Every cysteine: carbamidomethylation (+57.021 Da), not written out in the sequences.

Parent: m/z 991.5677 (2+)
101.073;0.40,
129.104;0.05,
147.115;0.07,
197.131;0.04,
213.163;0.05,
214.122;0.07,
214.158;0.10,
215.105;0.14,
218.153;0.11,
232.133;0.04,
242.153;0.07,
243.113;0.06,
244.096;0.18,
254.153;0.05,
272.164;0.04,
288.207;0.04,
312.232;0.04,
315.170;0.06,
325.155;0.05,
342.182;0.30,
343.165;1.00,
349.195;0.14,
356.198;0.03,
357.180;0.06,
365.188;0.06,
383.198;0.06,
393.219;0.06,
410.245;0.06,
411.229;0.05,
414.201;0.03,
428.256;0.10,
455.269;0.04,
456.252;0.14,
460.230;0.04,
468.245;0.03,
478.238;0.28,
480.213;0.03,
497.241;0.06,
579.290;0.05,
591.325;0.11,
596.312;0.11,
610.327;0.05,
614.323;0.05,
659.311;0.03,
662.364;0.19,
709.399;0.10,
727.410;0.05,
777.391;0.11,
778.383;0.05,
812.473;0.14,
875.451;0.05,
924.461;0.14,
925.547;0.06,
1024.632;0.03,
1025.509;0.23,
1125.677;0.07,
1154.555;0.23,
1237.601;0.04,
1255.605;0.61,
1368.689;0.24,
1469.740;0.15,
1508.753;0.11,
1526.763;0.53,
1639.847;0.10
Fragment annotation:
mz,ion
288.207,y2+
812.473,y7+
1024.632,y9+
1125.677,y10+
213.163,b2+
312.232,b3+
101.073,imm. Q
Best candidate: LVVMGEEVTVIPAQIDLR (0.90)
Chemical formula: C88H152N22O27S
Theoretical neutral mass: 1981.0918 Da
Error: +14.6 ppm
Backbone bonds with an ion: 6 of 17
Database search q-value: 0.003
Protein: Uncharacterized protein (CNY62_01320, A0A1D2LTS1)
Protein positions: 176-193
Observed mass: 1981.121 Da
Order not shown by the fragments: L1-V2, M4-V8, V10-I11, P12-D16, L17-R18
Apparently also in the isolation window: VNQIGTLTETFDAIEMAK (2+), giving y1+ 147.115, b2+ 214.122, y2+ 218.153, b3+ 342.182, y3+ 349.195, b4+ 455.269, y4+ 478.238, y5+ 591.325, y6+ 662.364, y7+ 777.391, y8+ 924.461, y9+ 1025.509, y10+ 1154.555, y11+ 1255.605, y12+ 1368.689, y13+ 1469.740, y14+ 1526.763, y15+ 1639.847

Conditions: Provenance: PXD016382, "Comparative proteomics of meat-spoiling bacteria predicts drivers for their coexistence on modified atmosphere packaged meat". Conditions of this sample: material: bacterial cells; medium: meat simulation medium; time: exponential growth phase. For digestion, trypsin was used. Setup: Q Exactive HF-X, HCD.